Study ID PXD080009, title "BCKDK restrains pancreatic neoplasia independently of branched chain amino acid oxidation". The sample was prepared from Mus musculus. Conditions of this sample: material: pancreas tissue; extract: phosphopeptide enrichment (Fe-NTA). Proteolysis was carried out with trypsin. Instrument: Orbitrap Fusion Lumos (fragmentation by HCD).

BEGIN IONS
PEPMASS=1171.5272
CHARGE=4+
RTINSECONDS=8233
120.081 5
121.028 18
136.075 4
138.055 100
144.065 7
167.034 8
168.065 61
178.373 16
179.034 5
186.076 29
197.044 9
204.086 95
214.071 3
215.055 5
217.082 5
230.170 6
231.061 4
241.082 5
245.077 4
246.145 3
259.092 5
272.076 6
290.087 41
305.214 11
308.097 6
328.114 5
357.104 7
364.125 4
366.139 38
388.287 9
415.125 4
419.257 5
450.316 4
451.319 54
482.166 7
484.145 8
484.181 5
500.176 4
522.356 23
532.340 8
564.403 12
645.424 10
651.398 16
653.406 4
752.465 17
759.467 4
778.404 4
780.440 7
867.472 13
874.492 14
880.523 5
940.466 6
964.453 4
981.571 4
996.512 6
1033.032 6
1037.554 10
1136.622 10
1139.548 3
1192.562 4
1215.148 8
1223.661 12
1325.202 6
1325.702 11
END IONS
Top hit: none found
Measured neutral mass: 4682.080 Da